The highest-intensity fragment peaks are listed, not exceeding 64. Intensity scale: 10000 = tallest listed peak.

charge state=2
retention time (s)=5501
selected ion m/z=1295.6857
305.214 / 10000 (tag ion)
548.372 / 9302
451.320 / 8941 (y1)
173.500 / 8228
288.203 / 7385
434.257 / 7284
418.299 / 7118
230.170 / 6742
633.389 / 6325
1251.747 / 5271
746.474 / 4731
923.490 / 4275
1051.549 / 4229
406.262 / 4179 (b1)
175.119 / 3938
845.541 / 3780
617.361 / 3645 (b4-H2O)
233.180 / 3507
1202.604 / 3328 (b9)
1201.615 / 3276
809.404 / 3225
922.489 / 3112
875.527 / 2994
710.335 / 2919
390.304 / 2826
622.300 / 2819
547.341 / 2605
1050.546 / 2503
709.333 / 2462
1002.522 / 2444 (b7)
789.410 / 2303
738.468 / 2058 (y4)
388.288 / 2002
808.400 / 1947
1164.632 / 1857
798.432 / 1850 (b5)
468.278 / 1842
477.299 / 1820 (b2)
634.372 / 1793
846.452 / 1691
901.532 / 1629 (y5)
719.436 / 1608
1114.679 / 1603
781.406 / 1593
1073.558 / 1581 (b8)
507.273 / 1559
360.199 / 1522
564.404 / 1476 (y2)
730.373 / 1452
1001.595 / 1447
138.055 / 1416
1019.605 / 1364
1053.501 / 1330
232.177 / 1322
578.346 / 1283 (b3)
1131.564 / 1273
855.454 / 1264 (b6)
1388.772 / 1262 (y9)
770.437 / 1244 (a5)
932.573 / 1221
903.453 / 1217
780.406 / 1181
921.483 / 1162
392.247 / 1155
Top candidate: [TMTpro]-TATGYGFAEPYNLYSSLK[TMTpro], near certain
Elemental formula: C108[13C]14H182N22[15N]4O35
Precursor mass error: -1.7 ppm
Matched intensity: 25%
Backbone bonds with an ion: 12 of 17
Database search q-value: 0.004
From protein: Phosphatidylinositol 3-kinase regulatory subunit alpha (Pik3r1, Q63787)
Measured neutral mass: 2589.357 Da
Stretches of unproven order: G4-Y5, P10-L13

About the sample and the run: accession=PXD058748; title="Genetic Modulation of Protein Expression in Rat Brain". In terms of species, the sample is from Rattus norvegicus. The digestion used trypsin. The measurements used Orbitrap Fusion as the mass spectrometer and HCD for fragmentation.